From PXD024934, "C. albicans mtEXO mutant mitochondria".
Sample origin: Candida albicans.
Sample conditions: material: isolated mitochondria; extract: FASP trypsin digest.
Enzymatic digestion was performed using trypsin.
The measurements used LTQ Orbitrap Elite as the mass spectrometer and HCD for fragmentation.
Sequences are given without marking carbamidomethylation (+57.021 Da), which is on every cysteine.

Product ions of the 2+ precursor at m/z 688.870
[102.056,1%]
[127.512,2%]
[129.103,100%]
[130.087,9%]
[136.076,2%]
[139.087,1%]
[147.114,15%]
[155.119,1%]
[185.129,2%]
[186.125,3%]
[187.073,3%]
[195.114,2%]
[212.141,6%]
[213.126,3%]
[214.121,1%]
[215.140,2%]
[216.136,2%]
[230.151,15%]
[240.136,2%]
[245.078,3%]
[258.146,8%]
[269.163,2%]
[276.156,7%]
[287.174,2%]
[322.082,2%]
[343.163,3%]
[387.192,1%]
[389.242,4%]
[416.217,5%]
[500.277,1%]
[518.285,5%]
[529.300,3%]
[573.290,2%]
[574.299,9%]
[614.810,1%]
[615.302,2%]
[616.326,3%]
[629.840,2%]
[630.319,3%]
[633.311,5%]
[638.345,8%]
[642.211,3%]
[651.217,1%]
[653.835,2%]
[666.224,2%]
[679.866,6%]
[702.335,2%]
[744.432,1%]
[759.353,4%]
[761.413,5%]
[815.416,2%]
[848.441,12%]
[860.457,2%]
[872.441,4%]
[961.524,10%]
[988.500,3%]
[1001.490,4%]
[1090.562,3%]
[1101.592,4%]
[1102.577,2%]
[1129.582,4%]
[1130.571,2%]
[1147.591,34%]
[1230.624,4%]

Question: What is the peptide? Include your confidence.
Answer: TKGELSKDELEK, 0.99

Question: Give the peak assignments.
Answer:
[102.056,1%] Imm-E
[127.512,2%] ?
[129.103,100%] y1-H2O+
[130.087,9%] y1-NH3+
[136.076,2%] ?
[139.087,1%] ?
[147.114,15%] y1+
[155.119,1%] ?
[185.129,2%] ?
[186.125,3%] int KG
[187.073,3%] int GE
[195.114,2%] ?
[212.141,6%] b2-H2O+
[213.126,3%] b2-NH3+
[214.121,1%] ?
[215.140,2%] ?
[216.136,2%] int SK
[230.151,15%] b2+
[240.136,2%] ?
[245.078,3%] int DE
[258.146,8%] y2-H2O+
[269.163,2%] b3-H2O+
[276.156,7%] y2+
[287.174,2%] b3+
[322.082,2%] ?
[343.163,3%] ?
[387.192,1%] int GELS
[389.242,4%] y3+
[416.217,5%] b4+
[500.277,1%] y4-H2O+
[518.285,5%] y4+
[529.300,3%] b5+
[573.290,2%] ?
[574.299,9%] y10++
[614.810,1%] ?
[615.302,2%] y5-H2O+
[616.326,3%] b6+
[629.840,2%] y11-NH3++
[630.319,3%] ?
[633.311,5%] y5+
[638.345,8%] y11++
[642.211,3%] ?
[651.217,1%] ?
[653.835,2%] ?
[666.224,2%] ?
[679.866,6%] precursor-H2O++
[702.335,2%] ?
[744.432,1%] b7+
[759.353,4%] ?
[761.413,5%] y6+
[815.416,2%] ?
[848.441,12%] y7+
[860.457,2%] ?
[872.441,4%] ?
[961.524,10%] y8+
[988.500,3%] b9+
[1001.490,4%] ?
[1090.562,3%] y9+
[1101.592,4%] b10+
[1102.577,2%] ?
[1129.582,4%] y10-H2O+
[1130.571,2%] y10-NH3+
[1147.591,34%] y10+
[1230.624,4%] b11+

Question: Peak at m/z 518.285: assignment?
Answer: The peak at m/z 518.285 comes from y4+, that is, the last 4 residues (ELEK), charge 1+.